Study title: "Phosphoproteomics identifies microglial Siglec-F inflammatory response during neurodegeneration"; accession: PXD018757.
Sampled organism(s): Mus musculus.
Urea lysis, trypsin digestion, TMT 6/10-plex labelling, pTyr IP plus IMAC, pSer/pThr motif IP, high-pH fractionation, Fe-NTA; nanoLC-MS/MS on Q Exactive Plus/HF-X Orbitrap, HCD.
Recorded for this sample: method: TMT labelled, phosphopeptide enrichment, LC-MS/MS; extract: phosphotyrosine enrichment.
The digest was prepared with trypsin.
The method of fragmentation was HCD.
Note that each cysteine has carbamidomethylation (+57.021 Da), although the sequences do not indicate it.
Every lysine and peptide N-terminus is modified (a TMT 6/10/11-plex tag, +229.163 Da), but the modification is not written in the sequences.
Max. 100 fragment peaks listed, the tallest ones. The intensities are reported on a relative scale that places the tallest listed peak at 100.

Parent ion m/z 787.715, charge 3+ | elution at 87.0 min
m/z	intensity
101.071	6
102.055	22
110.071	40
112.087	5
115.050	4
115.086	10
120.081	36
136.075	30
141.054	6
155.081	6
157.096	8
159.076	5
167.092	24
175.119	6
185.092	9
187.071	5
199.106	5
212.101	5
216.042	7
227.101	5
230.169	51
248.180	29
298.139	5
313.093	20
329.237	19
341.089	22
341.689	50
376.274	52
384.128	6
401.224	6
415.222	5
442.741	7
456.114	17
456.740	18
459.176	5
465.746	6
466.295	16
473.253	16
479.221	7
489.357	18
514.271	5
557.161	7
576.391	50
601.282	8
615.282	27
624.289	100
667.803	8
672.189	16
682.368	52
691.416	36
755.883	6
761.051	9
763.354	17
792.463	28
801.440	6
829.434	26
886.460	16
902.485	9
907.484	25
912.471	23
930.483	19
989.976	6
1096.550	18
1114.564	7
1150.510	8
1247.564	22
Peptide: VHTDFTPSPY[+79.9663]DTDSLK 99%
Modified residues: phosphorylation on Y10
Chemical formula: C97[13C]8H160N21[15N]2O36P
Theoretical neutral mass: 2360.1343 Da
Bonds covered: 14 of 15
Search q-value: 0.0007
Observed mass: 2360.123 Da
Residues the ladder does not order: T3-D4
Fragment ions:
y8²⁺	624.289
y1	376.274
b4	682.368
cleaved tag	230.169
b4²⁺	341.689
y3	576.391
imm H	110.071
y4	691.416
imm F	120.081
imm Y	136.075
y5	792.463
y8-H2O²⁺	615.282
b5	829.434
y6	907.484
b6-H2O	912.471
internal PY[+79.9663]	341.089
y8	1247.564
internal PY[+79.9663]-CO	313.093
b6	930.483
b1	329.237
b6-H2O²⁺	456.740
y2	489.357
b8-H2O	1096.550
internal PY[+79.9663]D	456.114
b2	466.295
internal PY[+79.9663]DTD	672.189
internal PS	185.092
a6	902.485
internal PS-CO	157.096
y7	1150.510
y9²⁺	667.803
internal PY[+79.9663]DT	557.161
b8	1114.564
imm Y(ph)	216.042
b6²⁺	465.746
a5	801.440
b5²⁺	415.222
b7²⁺	514.271
internal TP	199.106